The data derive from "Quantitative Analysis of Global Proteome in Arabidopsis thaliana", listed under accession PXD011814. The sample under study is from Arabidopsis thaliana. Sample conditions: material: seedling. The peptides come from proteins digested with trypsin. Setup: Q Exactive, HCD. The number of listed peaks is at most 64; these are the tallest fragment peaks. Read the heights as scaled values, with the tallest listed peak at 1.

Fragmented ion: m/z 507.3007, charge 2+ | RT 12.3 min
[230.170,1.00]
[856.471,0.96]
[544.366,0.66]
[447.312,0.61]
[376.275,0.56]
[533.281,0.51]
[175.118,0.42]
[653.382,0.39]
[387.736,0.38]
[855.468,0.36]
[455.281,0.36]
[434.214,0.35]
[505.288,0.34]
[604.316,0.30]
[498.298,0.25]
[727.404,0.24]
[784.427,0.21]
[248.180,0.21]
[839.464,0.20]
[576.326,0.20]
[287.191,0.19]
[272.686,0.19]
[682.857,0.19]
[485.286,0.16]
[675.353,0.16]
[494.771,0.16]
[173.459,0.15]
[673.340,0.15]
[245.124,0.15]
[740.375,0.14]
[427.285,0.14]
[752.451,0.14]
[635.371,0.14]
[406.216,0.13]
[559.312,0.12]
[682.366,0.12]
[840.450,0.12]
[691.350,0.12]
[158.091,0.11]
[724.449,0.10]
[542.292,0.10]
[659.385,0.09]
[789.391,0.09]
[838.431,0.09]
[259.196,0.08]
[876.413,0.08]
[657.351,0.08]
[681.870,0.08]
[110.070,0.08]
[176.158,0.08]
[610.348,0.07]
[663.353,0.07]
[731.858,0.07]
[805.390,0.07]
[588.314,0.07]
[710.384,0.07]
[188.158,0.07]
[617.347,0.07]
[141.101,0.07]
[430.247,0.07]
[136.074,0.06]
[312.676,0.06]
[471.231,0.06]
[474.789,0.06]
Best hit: (+229.16)-GPAPTVSR 0.95
Mods: a TMT 6/10/11-plex tag on the N-terminus
Chemical formula: C41[13C]4H77N12[15N]O13
Calculated monoisotopic mass: 1012.5868 Da
Precursor error: +0.0 ppm
Identified fragments:
158.091,y1-17
175.118,y1
230.170,whole tag
245.124,y2-17
259.196,a1
287.191,b1
427.285,a3
455.281,b3
498.298,p-18(2+)
542.292,y5-17
559.312,y5
635.371,b5-18
653.382,b5
710.384,y7-17
727.404,y7
752.451,b6